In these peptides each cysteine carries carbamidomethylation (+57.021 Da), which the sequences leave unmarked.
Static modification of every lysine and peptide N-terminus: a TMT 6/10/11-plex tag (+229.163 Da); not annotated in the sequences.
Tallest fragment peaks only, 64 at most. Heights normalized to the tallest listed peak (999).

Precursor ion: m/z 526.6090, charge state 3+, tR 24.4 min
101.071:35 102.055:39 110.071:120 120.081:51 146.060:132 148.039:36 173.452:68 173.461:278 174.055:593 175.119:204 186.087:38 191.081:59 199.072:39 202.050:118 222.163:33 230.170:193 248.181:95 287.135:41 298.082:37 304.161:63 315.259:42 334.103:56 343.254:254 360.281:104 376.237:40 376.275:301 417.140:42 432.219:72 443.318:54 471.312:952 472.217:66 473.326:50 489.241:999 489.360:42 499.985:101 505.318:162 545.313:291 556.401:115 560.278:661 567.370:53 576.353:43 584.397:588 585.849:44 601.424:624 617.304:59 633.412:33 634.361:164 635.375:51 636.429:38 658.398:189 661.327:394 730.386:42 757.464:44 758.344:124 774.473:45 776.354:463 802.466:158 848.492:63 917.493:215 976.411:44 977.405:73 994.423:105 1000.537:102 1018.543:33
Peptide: LQIW(diox)DTAGQER [low]; alternatively LQLW(diox)DTAGQER [low]
I/L variants: identical fragment masses.
Ion assignments under the best match:
175.119,y1 +R
304.161,y2 +E
432.219,y3 +Q
489.241,y4 +G
560.278,y5 +A
661.327,y6 +T
776.354,y7 +D
994.423,y8 +W(diox)
343.254,b1 +L
471.312,b2 +Q
584.397,b3 +I
802.466,b4 +W(diox)
917.493,b5 +D
1018.543,b6 +T
287.135,y2-NH3
472.217,y4-NH3
758.344,y7-H2O
976.411,y8-H2O
977.405,y8-NH3
567.370,b3-NH3
1000.537,b6-H2O
315.259,a1
443.318,a2
556.401,a3
774.473,a4
186.087,GQ internal
334.103,W(diox)D internal
101.071,Q immonium
102.055,E immonium
230.170,intact tag

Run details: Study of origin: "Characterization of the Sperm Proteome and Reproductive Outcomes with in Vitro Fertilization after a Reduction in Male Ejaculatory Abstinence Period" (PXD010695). Source species: Homo sapiens. Experimental condition: material: sperm from semen; clinical group: normal. The proteins had been digested by trypsin. The instrument was Orbitrap Fusion, and the fragmentation method was HCD.